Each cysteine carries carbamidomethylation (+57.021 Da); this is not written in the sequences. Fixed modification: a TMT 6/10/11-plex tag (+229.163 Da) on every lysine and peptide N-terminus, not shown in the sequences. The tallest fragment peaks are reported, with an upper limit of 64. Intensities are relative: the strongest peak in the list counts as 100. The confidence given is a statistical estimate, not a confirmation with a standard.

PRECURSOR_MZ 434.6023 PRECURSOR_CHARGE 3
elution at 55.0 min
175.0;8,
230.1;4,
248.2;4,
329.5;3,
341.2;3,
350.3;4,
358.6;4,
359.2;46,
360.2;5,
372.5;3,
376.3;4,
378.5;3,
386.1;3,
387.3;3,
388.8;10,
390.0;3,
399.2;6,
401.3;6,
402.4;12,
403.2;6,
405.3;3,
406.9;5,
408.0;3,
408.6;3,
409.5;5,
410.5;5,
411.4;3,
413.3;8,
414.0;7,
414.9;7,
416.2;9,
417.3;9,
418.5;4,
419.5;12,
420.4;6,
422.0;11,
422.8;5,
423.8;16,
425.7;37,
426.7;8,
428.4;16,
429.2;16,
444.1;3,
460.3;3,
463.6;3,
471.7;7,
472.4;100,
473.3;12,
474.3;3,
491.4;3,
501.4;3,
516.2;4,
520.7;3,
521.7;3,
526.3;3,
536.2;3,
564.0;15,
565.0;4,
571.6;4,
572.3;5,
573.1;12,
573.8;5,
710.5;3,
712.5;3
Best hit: KQLDPSR
Estimated probability: 0.90
Other contenders: n/a
PTMs: only the fixed ones
Formula: C51[13C]8H102N14[15N]2O16
Monoisotopic mass: 1300.7869 Da
Intensity explained: 30%
Species: Homo sapiens
Order not shown by the fragments: K1-D4, P5-S6
Fragment annotation: 175.0: y1, 359.2: y3, 360.2: y3 13C, 472.4: b4(2+)

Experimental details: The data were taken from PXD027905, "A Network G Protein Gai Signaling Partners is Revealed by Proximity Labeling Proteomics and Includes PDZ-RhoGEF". Organism: Homo sapiens. Enzyme used for proteolysis: trypsin. Run on Orbitrap Fusion, fragmented with CID. Fragment tolerance: 0.5 m/z.